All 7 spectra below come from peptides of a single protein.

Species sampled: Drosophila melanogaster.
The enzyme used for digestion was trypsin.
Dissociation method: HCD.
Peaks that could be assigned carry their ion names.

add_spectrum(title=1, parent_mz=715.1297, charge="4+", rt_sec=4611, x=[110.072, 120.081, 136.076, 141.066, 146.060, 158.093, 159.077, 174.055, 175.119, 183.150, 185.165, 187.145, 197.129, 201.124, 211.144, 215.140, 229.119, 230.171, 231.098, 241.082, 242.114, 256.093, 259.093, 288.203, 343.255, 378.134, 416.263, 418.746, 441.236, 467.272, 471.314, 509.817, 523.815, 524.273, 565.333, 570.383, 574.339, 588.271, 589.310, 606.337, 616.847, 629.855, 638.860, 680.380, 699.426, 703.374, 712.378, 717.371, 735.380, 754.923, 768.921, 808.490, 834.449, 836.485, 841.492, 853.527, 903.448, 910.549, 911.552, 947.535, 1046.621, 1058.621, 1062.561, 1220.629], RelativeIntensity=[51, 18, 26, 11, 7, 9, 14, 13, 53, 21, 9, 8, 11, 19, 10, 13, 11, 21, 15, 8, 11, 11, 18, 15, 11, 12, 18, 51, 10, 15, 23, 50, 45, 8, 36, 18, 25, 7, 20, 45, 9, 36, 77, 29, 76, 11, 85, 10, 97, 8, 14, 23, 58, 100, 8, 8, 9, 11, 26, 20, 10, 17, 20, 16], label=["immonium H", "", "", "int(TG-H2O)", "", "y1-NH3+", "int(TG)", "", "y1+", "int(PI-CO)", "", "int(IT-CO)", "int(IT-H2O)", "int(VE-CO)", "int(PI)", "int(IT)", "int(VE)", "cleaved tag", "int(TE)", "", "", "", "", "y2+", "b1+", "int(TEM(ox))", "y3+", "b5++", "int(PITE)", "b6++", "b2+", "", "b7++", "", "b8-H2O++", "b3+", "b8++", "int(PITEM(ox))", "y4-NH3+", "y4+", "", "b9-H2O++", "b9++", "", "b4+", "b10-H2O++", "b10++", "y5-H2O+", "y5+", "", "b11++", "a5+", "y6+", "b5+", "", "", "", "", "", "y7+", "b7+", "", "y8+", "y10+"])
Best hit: (tmt)-LQVEHPITEM(ox)ITGTDLVEW(kyn)QIR - fairly high

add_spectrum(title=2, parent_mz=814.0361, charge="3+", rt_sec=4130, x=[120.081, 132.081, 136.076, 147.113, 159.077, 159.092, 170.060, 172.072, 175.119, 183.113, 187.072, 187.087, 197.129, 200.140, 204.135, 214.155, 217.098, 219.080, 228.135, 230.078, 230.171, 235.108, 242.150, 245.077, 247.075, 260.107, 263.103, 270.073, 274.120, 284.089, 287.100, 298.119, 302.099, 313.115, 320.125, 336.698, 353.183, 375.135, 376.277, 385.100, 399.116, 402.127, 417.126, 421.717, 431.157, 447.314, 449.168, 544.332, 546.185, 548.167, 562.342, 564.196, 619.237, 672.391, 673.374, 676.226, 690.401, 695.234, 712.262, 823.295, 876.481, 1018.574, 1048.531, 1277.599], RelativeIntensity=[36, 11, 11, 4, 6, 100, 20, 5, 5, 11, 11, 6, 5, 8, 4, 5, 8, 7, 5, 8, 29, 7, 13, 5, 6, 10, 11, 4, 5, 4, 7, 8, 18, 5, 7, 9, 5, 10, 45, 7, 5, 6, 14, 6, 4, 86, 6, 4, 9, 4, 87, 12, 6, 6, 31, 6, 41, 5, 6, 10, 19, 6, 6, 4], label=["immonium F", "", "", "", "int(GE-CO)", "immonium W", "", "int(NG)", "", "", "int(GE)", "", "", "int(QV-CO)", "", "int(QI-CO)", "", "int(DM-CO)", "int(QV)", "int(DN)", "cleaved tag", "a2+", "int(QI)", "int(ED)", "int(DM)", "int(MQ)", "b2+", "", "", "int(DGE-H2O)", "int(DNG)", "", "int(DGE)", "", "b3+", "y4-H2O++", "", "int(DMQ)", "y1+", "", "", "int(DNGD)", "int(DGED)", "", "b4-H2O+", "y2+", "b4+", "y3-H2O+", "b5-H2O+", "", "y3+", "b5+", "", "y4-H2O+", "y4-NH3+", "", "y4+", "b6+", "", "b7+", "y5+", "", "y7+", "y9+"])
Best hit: FDGEDMQIQVDNGDWQDAK(tmt) - high

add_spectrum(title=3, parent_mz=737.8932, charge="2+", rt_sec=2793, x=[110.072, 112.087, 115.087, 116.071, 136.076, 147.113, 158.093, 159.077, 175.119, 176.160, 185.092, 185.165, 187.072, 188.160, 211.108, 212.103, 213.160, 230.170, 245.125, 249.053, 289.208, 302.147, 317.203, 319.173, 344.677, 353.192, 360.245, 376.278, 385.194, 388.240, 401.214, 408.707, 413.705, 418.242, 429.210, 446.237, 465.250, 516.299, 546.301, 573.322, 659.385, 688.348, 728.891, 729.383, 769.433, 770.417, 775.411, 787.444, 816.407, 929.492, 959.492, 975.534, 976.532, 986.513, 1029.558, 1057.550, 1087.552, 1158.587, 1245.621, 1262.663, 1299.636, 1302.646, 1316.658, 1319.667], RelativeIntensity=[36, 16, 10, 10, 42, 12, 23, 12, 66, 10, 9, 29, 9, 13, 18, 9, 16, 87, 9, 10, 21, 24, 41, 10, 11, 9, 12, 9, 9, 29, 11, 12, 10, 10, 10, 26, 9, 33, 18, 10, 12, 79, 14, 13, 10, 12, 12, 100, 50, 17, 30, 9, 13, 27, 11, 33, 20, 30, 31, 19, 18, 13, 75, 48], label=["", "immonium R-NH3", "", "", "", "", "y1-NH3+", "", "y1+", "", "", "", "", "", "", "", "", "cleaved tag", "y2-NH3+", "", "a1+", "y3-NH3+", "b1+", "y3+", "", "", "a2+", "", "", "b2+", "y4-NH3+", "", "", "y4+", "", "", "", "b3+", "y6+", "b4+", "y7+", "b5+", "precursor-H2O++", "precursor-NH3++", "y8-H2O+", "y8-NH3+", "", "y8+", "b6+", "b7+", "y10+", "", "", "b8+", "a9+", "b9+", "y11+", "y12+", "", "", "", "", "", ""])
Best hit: (tmt)-SAQGDQLGAVGSR - high

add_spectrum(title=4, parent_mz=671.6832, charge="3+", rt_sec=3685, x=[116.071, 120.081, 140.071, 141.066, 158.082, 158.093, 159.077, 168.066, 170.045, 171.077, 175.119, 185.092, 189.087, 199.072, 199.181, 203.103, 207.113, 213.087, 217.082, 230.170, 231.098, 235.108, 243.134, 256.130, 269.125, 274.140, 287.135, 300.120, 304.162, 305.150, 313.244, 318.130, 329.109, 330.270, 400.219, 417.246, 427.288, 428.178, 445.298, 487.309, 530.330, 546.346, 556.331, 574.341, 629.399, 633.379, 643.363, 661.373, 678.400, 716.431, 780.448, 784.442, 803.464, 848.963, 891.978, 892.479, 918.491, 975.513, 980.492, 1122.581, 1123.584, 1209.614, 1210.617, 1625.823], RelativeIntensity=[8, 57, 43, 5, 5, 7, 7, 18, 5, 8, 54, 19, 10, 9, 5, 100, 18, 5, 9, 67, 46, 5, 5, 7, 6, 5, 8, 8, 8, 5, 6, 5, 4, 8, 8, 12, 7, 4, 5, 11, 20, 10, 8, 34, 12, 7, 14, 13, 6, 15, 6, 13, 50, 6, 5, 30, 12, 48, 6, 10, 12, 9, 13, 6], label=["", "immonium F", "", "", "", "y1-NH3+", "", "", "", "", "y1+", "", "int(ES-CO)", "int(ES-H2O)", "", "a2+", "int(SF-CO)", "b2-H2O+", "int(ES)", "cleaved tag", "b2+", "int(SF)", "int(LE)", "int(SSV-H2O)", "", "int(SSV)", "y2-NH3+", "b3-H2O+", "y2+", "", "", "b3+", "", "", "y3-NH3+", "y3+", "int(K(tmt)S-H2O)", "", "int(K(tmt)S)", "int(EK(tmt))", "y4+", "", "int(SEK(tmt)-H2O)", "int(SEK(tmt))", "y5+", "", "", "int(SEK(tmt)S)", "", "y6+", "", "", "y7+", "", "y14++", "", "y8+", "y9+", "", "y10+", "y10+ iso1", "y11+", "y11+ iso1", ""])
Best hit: TESEK(tmt)SFGDSSVLLER - high

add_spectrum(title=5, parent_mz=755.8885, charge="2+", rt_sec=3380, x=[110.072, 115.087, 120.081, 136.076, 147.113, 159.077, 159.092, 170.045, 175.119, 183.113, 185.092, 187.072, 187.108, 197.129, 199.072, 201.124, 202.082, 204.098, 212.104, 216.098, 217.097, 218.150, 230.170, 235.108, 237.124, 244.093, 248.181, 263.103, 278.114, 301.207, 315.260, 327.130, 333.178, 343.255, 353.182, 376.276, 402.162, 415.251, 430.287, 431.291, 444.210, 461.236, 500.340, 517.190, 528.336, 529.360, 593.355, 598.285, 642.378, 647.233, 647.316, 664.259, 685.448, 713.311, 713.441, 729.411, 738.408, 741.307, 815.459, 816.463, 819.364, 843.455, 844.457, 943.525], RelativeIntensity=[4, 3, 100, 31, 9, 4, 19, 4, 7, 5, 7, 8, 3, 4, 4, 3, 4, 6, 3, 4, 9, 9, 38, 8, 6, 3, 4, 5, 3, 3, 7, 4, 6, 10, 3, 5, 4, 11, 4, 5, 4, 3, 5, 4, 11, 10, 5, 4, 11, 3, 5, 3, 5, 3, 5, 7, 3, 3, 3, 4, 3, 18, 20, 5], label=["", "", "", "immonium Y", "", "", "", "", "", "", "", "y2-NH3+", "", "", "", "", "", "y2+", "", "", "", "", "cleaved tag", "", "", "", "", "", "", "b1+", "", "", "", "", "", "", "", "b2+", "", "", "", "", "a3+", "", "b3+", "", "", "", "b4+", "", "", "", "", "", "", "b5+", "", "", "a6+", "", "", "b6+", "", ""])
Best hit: (tmt)-ANINSNVTTYNA - high

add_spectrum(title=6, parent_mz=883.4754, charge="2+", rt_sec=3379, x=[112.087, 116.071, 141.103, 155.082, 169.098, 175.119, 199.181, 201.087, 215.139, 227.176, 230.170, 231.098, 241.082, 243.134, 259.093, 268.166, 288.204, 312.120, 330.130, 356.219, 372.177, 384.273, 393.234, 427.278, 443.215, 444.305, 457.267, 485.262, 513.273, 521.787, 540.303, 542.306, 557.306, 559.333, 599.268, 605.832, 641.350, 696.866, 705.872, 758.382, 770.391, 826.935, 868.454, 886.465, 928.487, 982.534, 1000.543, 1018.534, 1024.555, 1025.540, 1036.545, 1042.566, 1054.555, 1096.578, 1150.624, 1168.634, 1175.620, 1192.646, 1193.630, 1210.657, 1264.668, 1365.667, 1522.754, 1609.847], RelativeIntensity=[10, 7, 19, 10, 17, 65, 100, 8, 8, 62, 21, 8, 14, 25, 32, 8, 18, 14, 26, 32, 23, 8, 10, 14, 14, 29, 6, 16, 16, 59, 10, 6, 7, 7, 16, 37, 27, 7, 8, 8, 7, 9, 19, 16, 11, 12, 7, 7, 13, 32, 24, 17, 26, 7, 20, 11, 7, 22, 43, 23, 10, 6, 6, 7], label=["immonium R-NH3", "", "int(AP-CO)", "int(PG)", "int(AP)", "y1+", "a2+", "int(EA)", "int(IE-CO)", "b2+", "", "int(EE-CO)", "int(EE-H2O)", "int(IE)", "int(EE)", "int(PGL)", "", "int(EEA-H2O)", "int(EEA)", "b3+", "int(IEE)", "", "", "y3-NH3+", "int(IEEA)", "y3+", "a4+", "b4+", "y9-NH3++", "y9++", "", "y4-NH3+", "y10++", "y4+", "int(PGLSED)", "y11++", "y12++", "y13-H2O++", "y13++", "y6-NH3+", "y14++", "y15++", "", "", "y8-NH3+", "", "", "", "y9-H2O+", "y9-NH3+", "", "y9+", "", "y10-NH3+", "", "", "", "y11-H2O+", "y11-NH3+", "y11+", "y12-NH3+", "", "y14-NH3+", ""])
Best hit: IIEEAPAPGLSEDLRR - high

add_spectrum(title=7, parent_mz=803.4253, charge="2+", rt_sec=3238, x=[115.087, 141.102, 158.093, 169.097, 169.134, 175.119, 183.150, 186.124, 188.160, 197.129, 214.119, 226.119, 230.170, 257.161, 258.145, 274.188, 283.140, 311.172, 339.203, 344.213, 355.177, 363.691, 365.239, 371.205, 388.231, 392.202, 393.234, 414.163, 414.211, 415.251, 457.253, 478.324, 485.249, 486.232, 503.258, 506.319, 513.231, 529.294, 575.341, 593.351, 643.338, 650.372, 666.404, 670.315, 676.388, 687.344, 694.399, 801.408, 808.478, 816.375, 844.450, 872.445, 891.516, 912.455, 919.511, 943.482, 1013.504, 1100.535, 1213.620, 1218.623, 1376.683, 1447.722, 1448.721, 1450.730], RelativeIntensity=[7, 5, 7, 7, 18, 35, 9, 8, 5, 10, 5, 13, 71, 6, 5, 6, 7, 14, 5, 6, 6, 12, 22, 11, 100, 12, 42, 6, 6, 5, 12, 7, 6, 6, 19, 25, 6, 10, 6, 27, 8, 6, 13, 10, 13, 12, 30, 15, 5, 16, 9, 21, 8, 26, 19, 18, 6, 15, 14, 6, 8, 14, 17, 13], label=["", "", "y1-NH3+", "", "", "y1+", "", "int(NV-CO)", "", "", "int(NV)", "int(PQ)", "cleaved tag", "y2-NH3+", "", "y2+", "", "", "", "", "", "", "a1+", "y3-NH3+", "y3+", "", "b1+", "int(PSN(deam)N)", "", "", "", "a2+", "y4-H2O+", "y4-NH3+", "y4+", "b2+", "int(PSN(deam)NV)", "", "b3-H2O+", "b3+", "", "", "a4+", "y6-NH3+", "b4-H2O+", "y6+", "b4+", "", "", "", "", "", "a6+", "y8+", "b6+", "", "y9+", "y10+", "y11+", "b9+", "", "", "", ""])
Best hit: (tmt)-YLSTPQPSN(deam)NVR - high

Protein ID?
GM14617p (Mccc1, Q9V9T5).

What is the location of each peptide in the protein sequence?
TESEKSFGDSSVLLER (211-226), IIEEAPAPGLSEDLRR (263-278), LQVEHPITEMITGTDLVEWQIR (319-340), YLSTPQPSNNVR (383-394), FDGEDMQIQVDNGDWQDAK (543-561), ANINSNVTTYNA (575-586), SAQGDQLGAVGSR (613-625).

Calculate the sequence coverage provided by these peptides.
110 out of 698 residues (16%).